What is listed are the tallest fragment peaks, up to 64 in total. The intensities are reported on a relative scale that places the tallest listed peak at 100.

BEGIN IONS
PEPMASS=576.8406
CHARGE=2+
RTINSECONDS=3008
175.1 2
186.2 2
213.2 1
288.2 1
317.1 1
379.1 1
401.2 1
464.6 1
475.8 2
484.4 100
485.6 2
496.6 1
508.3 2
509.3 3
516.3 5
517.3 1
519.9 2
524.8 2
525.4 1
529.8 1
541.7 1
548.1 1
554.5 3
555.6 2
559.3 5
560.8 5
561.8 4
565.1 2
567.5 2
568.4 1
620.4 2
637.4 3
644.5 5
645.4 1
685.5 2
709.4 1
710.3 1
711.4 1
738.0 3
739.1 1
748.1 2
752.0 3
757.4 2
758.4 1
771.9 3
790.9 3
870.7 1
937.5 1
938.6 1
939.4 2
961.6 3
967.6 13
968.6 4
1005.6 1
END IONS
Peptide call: NAPLLQDLIR (very strong)
Precursor mass error: +0.3 ppm; Protein's organism: Trypanosoma brucei; Stretches of unproven order: P3-L4, D7-R10
Peak assignments:
- y4, 516.3
- y5, 644.5
- y6, 757.4
- y8, 967.6
- y8^2+, 484.4
- y9^2+, 519.9
- b2, 186.2
- b5, 509.3
- b6, 637.4
- b9-NH3, 961.6
- y4 isotope, 517.3
- y5 isotope, 645.4
- y6 isotope, 758.4
- y8 isotope, 968.6

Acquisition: The analysed material came from Trypanosoma brucei brucei TREU927. Sample details: strain: TREU927; material: affinity-purified mitoribosomal small subunit assembly intermediate. The peptides come from proteins digested with trypsin. Source instrument: LTQ Orbitrap Elite. Low-resolution MS/MS; allow 0.5 m/z on fragment masses.